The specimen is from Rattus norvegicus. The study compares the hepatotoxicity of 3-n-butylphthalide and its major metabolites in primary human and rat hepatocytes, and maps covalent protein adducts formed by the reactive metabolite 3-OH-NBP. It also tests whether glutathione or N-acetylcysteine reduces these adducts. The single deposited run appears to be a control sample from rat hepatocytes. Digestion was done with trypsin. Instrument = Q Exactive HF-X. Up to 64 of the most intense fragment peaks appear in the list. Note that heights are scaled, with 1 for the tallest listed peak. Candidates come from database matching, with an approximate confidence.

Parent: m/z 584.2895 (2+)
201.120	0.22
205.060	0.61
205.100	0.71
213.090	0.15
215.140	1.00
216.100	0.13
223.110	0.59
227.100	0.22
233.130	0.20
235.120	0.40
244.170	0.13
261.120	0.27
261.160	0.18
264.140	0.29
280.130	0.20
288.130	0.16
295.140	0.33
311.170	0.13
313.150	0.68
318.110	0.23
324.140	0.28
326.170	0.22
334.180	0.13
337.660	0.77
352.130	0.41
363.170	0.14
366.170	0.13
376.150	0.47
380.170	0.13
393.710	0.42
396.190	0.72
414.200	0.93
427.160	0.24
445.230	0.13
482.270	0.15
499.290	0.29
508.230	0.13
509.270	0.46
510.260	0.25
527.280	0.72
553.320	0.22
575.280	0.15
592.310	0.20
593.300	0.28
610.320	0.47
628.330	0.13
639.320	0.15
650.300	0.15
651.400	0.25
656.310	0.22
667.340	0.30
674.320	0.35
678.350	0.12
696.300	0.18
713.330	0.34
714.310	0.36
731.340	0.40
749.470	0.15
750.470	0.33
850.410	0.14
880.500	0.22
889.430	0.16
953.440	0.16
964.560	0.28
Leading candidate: TLPTNTLM[Oxidation]GFG [firm, 99%]
Mods: oxidation on M8; Chemical formula: C51H82N12O17S; Precursor mass error: +0.2 ppm; Share of listed intensity explained: 37%; Cleavages seen: 6 of 10; Source protein: Long-chain-fatty-acid--CoA ligase 1 (Acsl1, P18163); Organism: Rattus norvegicus; Peptide ends: one end was not made by the enzyme
Annotated peaks: y2 = 223.11 | y3 = 280.13 | y4 = 427.16 | y9 = 953.44 | b2 = 215.14 | b5 = 527.28 | b6 = 628.33 | b5-H2O = 509.27 | b5-NH3 = 510.26 | b6-H2O = 610.32 | a5 = 499.29 | p-H2O++ = 575.28 | internal PTN-H2O = 295.14 | internal PTN = 313.15 | internal M[Oxidation]GF = 352.13 | internal PTNT = 414.20 | internal PTNTLM[Oxidation] = 674.32